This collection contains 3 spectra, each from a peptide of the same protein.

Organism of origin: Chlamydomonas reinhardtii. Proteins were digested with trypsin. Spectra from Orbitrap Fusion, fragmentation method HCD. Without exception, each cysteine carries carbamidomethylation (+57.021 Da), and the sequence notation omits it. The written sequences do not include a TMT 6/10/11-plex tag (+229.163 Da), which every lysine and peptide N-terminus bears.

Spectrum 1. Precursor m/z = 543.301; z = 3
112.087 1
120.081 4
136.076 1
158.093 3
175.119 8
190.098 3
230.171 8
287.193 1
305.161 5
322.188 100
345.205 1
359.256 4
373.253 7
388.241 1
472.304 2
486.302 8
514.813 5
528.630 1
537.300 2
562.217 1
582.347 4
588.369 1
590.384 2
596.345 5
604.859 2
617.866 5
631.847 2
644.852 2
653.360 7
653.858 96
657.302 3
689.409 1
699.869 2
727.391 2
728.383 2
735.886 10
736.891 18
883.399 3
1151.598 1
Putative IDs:
#1 GTKPEGYDFR (99%)
Interpreted peaks: 175.119 y1; 322.188 y2; 657.302 y5; 883.399 y7; 287.193 b1; 388.241 b2; 373.253 b3++; 486.302 b5++; 514.813 b6++; 596.345 b7++; 653.858 b8++; 727.391 b9++; 158.093 y1-NH3; 305.161 y2-NH3; 644.852 b8-H2O++; 537.300 prec-H2O+++; 562.217 int(PEGYD); 112.087 Imm-R-NH3; 120.081 Imm-F; 136.076 Imm-Y; 230.171 intact tag

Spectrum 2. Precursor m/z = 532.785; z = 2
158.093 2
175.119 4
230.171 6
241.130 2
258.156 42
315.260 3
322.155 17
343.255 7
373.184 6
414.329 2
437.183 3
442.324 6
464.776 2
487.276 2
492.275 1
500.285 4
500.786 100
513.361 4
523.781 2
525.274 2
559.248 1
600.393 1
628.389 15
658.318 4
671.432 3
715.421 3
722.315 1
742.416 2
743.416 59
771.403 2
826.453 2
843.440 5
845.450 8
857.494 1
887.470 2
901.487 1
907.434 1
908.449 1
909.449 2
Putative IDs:
#1 LVADDM[Oxidation]R (99%)
Interpreted peaks: 175.119 y1; 322.155 y2; 437.183 y3; 722.315 y6; 343.255 b1; 442.324 b2; 513.361 b3; 628.389 b4; 743.416 b5; 158.093 y1-NH3; 258.156 y2-CH4SO; 373.184 y3-CH4SO; 559.248 y5-CH4SO; 658.318 y6-CH4SO; 826.453 b6-CH4SO; 315.260 a1; 414.329 a2; 600.393 a4; 715.421 a5; 500.786 prec-CH4SO++; 523.781 prec-H2O++; 230.171 intact tag

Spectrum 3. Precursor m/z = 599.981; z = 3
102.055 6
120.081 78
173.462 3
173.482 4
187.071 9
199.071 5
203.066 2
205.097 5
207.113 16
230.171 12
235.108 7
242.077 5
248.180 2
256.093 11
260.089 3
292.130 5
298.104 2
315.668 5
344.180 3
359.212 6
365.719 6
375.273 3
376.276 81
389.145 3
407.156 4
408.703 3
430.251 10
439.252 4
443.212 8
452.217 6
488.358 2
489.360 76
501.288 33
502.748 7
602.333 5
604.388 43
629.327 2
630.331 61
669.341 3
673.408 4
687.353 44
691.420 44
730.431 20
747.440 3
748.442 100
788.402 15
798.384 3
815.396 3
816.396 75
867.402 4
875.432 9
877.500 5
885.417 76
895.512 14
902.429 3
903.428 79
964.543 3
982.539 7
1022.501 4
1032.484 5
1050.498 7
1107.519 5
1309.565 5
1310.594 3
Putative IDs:
#1 EAAEGESFGSDLK (99%)
Interpreted peaks: 376.276 y1; 489.360 y2; 604.388 y3; 691.420 y4; 748.442 y5; 895.512 y6; 982.539 y7; 359.212 b1; 430.251 b2; 501.288 b3; 630.331 b4; 687.353 b5; 816.396 b6; 903.428 b7; 1050.498 b8; 1107.519 b9; 673.408 y4-H2O; 730.431 y5-H2O; 365.719 y5-H2O++; 877.500 y6-H2O; 439.252 y6-H2O++; 669.341 b5-H2O; 798.384 b6-H2O; 885.417 b7-H2O; 1032.484 b8-H2O; 602.333 a4; 788.402 a6; 875.432 a7; 1022.501 a8; 187.071 int(EG); 203.066 int(SD); 205.097 int(FG); 207.113 int(SF-CO); 235.108 int(SF); 242.077 int(GSD-H2O); 260.089 int(GSD); 292.130 int(SFG); 407.156 int(FGSD); 102.055 Imm-E; 120.081 Imm-F; 230.171 intact tag

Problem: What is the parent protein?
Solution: Fungal lipase-type domain-containing protein (CHLRE_09g390615v5, A0A2K3DE56).

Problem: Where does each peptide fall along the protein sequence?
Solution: EAAEGESFGSDLK (26-38), LVADDMR (357-363), GTKPEGYDFR (368-377).

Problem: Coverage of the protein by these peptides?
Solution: They account for 30 of the protein's 483 residues (6%).